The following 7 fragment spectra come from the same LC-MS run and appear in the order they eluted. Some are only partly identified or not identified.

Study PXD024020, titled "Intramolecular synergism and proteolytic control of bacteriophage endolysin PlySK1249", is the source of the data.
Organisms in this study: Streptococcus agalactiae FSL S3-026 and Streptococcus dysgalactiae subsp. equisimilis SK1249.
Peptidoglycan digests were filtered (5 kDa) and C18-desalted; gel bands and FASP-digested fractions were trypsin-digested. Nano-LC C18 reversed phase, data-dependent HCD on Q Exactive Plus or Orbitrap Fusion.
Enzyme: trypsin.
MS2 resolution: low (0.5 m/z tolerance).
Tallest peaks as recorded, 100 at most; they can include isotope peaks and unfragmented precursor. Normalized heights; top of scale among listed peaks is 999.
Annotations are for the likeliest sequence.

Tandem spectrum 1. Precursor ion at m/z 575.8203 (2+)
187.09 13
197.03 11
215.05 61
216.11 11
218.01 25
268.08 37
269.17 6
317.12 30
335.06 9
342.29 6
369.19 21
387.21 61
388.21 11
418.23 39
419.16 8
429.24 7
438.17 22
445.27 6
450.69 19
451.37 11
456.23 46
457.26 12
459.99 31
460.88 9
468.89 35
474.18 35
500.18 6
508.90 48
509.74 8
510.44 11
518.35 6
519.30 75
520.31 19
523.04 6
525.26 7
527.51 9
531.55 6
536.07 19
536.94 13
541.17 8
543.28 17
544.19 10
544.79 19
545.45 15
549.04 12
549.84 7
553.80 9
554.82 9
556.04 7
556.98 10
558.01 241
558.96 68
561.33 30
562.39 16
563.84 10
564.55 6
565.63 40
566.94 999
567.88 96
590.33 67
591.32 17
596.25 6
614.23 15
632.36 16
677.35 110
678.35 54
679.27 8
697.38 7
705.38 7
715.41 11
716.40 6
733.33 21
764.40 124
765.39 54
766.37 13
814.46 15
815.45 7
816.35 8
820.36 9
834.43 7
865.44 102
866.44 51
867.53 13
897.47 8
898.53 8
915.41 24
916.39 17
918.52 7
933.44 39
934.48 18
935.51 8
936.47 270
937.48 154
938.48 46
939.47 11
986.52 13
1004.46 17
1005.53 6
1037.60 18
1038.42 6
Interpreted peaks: 215.05 -> b2; 218.01 -> y2; 268.08 -> b3-H2O; 317.12 -> y3; 369.19 -> b4-H2O; 387.21 -> b4; 388.21 -> b4 M+1; 418.23 -> y4; 419.16 -> y4 M+1; 456.23 -> b5-H2O; 457.26 -> b5-H2O M+1; 468.89 -> y10++; 474.18 -> b5; 519.30 -> y5; 520.31 -> y5 M+1; 561.33 -> b6; 566.94 -> precursor-H2O++; 590.33 -> y6; 591.32 -> y6 M+1; 677.35 -> y7; 678.35 -> y7 M+1; 733.33 -> b8; 764.40 -> y8; 765.39 -> y8 M+1; 865.44 -> y9; 866.44 -> y9 M+1; 915.41 -> b10-H2O; 916.39 -> b10-H2O M+1; 933.44 -> b10; 934.48 -> b10 M+1; 936.47 -> y10; 937.48 -> y10 M+1
ID: LTATSSATTVAK, probability 99%
Theoretical neutral mass: 1149.6241 Da
Intensity explained: 69%

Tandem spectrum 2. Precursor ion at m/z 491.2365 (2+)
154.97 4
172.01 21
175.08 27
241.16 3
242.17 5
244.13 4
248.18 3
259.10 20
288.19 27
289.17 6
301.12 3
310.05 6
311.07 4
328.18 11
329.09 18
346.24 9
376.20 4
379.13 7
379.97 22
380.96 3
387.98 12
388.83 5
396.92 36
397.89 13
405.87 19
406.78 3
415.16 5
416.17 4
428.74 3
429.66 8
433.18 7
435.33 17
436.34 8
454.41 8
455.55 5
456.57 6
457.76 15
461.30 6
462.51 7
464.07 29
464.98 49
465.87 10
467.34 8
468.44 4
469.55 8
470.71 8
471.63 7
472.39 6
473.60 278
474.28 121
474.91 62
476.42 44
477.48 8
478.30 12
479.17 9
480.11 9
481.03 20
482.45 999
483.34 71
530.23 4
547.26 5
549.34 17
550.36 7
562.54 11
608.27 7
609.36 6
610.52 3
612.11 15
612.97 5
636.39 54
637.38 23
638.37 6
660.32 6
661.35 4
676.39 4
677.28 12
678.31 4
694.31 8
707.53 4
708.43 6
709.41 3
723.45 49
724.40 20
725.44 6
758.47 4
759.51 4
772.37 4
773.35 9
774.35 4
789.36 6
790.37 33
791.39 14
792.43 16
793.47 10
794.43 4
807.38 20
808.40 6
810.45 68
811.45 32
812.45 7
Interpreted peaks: 172.01 -> b2; 175.08 -> y1; 288.19 -> y2; 482.45 -> precursor-H2O++; 636.39 -> y5; 637.38 -> y5 M+1; 723.45 -> y6; 724.40 -> y6 M+1; 790.37 -> b8-NH3; 791.39 -> b8-NH3 M+1; 810.45 -> y7; 811.45 -> y7 M+1
ID: GNSSSNFLR, probability 90%
Theoretical neutral mass: 980.4676 Da
Intensity explained: 51%

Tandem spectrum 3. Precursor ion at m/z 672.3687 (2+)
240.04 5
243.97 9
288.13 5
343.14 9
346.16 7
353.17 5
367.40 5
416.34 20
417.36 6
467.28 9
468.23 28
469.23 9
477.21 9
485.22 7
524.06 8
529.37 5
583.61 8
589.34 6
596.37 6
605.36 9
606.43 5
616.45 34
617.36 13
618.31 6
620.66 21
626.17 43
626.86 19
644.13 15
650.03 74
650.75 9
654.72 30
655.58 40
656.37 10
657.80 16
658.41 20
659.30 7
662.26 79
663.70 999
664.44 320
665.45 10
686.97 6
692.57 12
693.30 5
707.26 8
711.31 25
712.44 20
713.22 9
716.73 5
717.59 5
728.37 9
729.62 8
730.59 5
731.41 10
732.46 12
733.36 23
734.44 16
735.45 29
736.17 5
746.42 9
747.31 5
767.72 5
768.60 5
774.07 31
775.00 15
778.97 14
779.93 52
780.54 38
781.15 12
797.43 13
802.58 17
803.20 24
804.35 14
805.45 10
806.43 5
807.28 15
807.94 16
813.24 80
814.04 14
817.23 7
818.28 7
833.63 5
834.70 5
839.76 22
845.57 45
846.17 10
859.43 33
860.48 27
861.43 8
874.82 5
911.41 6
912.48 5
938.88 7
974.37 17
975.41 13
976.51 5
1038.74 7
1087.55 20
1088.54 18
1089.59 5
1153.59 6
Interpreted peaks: 468.23 -> b4-NH3; 469.23 -> b4-NH3 M+1; 616.45 -> y5; 617.36 -> y5 M+1; 663.70 -> precursor-H2O++; 711.31 -> b6-NH3; 859.43 -> y7
ID: QKLDQDSIQLR, probability 80%

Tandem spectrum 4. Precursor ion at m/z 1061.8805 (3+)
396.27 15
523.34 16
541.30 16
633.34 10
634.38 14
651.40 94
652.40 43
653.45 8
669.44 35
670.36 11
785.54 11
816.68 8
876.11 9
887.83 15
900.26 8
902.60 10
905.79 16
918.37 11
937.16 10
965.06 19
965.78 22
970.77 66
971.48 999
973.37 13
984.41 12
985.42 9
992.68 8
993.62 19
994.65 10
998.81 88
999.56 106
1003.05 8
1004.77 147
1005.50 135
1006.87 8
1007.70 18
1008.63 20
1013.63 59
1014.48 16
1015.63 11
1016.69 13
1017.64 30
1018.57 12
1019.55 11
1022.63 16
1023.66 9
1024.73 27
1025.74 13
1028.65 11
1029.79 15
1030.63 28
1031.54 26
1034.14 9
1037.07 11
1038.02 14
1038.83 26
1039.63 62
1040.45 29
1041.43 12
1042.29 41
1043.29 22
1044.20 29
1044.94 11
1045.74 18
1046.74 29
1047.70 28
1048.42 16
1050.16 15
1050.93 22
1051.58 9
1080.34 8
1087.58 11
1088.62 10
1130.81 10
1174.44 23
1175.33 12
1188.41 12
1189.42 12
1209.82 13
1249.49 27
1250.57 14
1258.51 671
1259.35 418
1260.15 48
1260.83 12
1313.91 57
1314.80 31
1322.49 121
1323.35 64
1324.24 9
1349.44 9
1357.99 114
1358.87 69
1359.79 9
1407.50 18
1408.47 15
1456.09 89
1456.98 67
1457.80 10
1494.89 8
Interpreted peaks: 651.40 -> b7-H2O; 669.44 -> b7; 670.36 -> b7 M+1; 998.81 -> y30-H2O+++; 1004.77 -> y30+++; 1050.93 -> b22++; 1174.44 -> y23++; 1258.51 -> y25++; 1322.49 -> y26++; 1357.99 -> y27++ or b28-H2O++; 1456.09 -> y29++
ID: TATPVAQPASTTNAVAAHPENAGLQPHVAAYK, probability 90%
Theoretical neutral mass: 3182.6109 Da
Intensity explained: 30%

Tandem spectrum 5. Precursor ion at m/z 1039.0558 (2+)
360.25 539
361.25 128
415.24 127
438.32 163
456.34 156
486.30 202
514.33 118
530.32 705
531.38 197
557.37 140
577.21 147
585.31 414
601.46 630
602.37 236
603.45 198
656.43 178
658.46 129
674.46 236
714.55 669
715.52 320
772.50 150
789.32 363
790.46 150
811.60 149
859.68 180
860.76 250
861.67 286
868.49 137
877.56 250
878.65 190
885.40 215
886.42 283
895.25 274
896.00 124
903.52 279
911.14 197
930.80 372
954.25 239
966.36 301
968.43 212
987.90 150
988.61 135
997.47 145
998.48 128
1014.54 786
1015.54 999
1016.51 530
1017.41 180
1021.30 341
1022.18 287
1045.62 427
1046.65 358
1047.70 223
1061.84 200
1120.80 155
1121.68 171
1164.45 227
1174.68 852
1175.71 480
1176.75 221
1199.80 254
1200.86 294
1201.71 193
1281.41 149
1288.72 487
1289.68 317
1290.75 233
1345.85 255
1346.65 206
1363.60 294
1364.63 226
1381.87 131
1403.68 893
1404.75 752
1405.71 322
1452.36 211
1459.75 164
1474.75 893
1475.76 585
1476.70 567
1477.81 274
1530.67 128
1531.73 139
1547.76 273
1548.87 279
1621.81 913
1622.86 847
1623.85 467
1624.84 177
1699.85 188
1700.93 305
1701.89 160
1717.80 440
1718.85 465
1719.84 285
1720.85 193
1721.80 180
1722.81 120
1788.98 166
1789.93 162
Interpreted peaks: 360.25 -> y4; 361.25 -> y4 M+1; 438.32 -> b5-H2O; 456.34 -> b5; 530.32 -> y6; 531.38 -> y6 M+1; 585.31 -> b6-H2O; 601.46 -> y7; 602.37 -> y7 M+1; 656.43 -> b7-H2O; 674.46 -> b7; 714.55 -> y8; 715.52 -> y8 M+1; 789.32 -> b8; 790.46 -> b8 M+1; 811.60 -> y16++; 877.56 -> y9; 885.40 -> b9-H2O; 886.42 -> b9-NH3; 903.52 -> b9; 954.25 -> y19++; 1014.54 -> b10-H2O; 1045.62 -> y11; 1046.65 -> y11 M+1; 1174.68 -> y12; 1175.71 -> y12 M+1; 1288.72 -> y13; 1289.68 -> y13 M+1; 1363.60 -> b13; 1364.63 -> b13 M+1; 1403.68 -> y14; 1404.75 -> y14 M+1; 1459.75 -> b14-NH3; 1474.75 -> y15; 1475.76 -> y15 M+1; 1530.67 -> b15-NH3; 1531.73 -> b15-NH3 M+1; 1547.76 -> b15; 1548.87 -> b15 M+1; 1621.81 -> y16; 1622.86 -> y16 M+1; 1699.85 -> b17-H2O; 1717.80 -> b17; 1718.85 -> b17 M+1; 1720.85 -> y17; 1721.80 -> y17 M+1; 1788.98 -> b18; 1789.93 -> b18 M+1
ID: VASVVFADNEPAYLAGIAAAK, probability 99%
Theoretical neutral mass: 2076.0892 Da
Intensity explained: 60%
Source protein: Membrane protein (tmpC_2, A0A0H1U3E5)

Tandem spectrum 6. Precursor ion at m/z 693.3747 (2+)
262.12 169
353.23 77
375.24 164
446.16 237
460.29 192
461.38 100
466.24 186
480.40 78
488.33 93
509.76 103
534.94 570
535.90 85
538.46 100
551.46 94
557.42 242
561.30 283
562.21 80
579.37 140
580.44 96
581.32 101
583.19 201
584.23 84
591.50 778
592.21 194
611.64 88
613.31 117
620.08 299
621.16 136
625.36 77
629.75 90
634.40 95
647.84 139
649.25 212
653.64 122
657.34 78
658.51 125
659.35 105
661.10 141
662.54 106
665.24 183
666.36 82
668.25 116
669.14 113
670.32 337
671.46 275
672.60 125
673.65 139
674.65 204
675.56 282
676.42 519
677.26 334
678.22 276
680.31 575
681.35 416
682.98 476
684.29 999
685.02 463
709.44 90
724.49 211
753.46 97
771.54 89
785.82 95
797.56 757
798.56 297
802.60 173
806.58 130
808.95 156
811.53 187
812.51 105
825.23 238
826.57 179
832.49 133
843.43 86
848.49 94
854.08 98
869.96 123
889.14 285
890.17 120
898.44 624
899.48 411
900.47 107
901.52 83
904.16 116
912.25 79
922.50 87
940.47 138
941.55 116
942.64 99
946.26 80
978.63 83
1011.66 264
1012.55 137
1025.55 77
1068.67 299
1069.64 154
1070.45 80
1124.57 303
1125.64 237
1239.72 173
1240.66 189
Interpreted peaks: 262.12 -> y2; 375.24 -> y3 or b4; 446.16 -> y4; 460.29 -> a5; 488.33 -> b5; 534.94 -> y10++; 561.30 -> y5; 562.21 -> y5 M+1; 591.50 -> y11++; 670.32 -> b7-H2O; 684.29 -> precursor-H2O++; 811.53 -> y7; 812.51 -> y7 M+1; 898.44 -> y8; 899.48 -> y8 M+1; 922.50 -> b9-H2O; 940.47 -> b9; 1011.66 -> y9 or b10; 1068.67 -> y10; 1069.64 -> y10 M+1; 1124.57 -> b11; 1125.64 -> b11 M+1; 1239.72 -> b12
ID: FGIGLSLHDAIDK, probability 99%
Theoretical neutral mass: 1384.7351 Da
Intensity explained: 34%
Source protein: Membrane protein (tmpC_2, A0A0H1U3E5)

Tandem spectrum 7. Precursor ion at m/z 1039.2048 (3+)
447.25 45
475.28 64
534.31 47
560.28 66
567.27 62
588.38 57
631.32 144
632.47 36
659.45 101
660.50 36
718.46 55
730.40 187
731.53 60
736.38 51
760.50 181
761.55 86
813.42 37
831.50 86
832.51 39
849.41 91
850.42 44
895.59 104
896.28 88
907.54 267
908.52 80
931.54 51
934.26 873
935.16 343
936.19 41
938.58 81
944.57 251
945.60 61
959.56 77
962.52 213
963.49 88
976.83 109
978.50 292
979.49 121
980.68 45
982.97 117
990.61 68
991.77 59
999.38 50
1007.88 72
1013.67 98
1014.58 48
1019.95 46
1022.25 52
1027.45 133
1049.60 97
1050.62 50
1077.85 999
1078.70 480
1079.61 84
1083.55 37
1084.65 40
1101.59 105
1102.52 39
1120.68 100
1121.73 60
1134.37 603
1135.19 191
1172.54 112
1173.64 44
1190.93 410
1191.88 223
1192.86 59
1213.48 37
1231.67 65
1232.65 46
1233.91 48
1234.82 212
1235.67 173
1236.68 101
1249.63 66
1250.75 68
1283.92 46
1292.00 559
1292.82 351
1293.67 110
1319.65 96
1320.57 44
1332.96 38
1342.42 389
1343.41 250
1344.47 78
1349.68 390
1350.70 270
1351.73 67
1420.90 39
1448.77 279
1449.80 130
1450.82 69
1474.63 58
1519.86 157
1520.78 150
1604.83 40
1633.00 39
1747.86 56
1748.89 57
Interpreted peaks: 631.32 -> b6-H2O; 632.47 -> b6-H2O M+1; 736.38 -> b7; 849.41 -> b8; 850.42 -> b8 M+1; 934.26 -> y16++; 944.57 -> b9-H2O or y25+++; 962.52 -> b9; 963.49 -> b9 M+1; 990.61 -> y17++; 1013.67 -> y8; 1014.58 -> y8 M+1; 1049.60 -> b10; 1050.62 -> b10 M+1; 1077.85 -> y19++; 1120.68 -> b21++; 1134.37 -> y20++; 1190.93 -> y21++; 1231.67 -> b12-H2O; 1249.63 -> b12; 1292.00 -> y23++ or b24++; 1342.42 -> y24++ or y11; 1420.90 -> b26++
ID: VADFTN[Deamidated]SLISSIPSLNLSELHLTQEEEK, probability 80%